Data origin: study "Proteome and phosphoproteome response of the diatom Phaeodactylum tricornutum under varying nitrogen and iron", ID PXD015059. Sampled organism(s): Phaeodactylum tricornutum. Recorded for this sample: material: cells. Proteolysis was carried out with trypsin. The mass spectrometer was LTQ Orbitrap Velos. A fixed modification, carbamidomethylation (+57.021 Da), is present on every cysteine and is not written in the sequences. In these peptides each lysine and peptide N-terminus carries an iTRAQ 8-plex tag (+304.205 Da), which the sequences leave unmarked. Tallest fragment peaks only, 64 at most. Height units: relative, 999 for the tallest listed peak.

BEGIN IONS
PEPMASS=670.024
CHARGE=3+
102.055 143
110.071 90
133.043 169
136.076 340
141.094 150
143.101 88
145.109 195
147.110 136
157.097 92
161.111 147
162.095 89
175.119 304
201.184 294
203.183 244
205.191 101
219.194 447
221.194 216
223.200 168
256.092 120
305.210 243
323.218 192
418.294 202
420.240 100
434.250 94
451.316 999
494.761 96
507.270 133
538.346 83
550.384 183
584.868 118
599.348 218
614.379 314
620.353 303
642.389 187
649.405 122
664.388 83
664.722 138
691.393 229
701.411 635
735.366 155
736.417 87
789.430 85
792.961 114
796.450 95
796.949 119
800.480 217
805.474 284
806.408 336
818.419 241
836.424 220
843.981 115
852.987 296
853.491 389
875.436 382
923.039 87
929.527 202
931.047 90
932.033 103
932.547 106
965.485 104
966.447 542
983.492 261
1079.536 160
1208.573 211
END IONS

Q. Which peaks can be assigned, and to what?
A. 451.316 is y1 +K; 614.379 is y2 +Y; 701.411 is y3 +S; 800.480 is y4 +V; 929.527 is y5 +E; 420.240 is b1 +D; 507.270 is b2 +S; 620.353 is b3 +I; 691.393 is b4 +A; 966.447 is b6 +DC; 1079.536 is b7 +I; 1208.573 is b8 +E; 102.055 is imm E; 133.043 is imm C(cam); 136.076 is imm Y; 305.210 is whole tag

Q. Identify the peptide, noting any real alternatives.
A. DSIADCIEVSYK - 99%

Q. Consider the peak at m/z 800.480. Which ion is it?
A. The peak at m/z 800.480 belongs to y4, i.e. the last 4 residues (VSYK), charge 1+.